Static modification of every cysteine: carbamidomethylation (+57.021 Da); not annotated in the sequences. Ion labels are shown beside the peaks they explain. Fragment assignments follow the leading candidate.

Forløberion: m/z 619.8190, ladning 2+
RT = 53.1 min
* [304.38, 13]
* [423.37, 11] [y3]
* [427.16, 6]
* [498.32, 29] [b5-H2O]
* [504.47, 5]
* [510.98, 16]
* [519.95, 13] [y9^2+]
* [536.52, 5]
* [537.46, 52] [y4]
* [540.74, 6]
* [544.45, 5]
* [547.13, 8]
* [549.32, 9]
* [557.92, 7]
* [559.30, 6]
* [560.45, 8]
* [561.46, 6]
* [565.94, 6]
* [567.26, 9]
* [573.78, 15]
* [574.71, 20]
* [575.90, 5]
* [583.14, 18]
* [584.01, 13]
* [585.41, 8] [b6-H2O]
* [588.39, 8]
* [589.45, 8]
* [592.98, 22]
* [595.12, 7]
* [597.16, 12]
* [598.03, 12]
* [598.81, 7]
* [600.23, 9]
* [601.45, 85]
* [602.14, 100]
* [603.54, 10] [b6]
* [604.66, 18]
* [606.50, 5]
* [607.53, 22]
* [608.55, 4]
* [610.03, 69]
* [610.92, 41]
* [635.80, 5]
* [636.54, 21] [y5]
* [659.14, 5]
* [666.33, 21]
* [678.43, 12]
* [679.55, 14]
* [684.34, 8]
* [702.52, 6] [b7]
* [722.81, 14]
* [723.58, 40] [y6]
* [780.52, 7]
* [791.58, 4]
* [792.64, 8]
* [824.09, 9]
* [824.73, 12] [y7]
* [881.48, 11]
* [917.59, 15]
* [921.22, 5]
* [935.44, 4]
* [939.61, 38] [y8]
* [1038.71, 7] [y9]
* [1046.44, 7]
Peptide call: EAVDTSVNLER[+6.0201] 99%
PTMs: a heavy SILAC label on R11
Formula: C44[13C]6H85N15O21
Calculated mass: 1237.6246 Da
Matched intensity: 24%
Bond coverage: 7 of 10
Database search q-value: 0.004
Source protein: Phosphatidylserine decarboxylase proenzyme 2 (PSD2, P53037)
Location: 640-650
Taxon: Saccharomyces cerevisiae
Neutral mass: 1237.623 Da
Stretches of unproven order: E1-A2, L9-R11

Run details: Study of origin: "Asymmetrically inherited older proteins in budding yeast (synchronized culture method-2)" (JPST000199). The sample comes from Saccharomyces cerevisiae. The sample: run type: fraction series; material: mother cells; time: one synchronized cell cycle from virgin G1 cells; fraction: 2. Proteolytic enzyme: trypsin. Instrument of acquisition: LTQ Orbitrap. Expect fragment mass errors of up to 0.5 m/z.